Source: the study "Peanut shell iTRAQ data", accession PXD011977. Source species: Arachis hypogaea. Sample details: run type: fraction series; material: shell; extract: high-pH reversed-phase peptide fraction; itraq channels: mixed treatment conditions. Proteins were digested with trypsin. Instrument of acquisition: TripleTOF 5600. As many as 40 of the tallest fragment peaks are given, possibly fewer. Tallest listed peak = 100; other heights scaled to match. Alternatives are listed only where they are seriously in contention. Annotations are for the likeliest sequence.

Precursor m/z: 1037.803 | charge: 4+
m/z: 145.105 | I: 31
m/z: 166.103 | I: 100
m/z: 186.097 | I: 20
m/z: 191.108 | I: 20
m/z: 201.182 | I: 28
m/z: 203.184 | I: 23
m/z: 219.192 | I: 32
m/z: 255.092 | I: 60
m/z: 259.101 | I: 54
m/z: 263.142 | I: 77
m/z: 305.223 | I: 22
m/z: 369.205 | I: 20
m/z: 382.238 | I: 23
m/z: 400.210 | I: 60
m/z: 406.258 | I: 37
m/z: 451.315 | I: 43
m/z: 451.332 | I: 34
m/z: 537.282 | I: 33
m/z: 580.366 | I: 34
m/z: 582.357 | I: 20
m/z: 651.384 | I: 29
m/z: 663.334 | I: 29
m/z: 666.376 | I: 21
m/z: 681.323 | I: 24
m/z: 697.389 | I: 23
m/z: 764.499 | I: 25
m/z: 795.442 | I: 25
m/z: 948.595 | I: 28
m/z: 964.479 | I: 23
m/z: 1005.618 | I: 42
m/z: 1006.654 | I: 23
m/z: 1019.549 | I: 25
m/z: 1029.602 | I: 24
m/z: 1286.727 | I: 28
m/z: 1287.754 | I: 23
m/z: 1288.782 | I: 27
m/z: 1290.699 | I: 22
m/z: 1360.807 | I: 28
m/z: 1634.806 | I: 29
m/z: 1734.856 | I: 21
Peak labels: 451.315 is y1, 580.366 is y2, 651.384 is y3, 948.595 is y6, 1005.618 is y7, 1360.807 is y11, 406.258 is b1, 697.389 is b4
Candidate peptides:
1. (+304.21)-TPGHPENFETYGVEVTTGPLGQ(+0.98)GIANAVGLALAEK(+304.21) picked at isotope +1 (20%)
2. (+304.21)-TPGHPENFETYGVEVTTGPLGQGIAN(+0.98)AVGLALAEK(+304.21) picked at isotope +1 (20%)
3. (+304.21)-TPGHPEN(+0.98)FETYGVEVTTGPLGQGIAN(+0.98)AVGLALAEK(+304.21) (5%)
4. (+304.21)-TPGHPEN(+0.98)FETYGVEVTTGPLGQ(+0.98)GIANAVGLALAEK(+304.21) (5%)
Observed mass: 4147.183 Da (M+1 peak)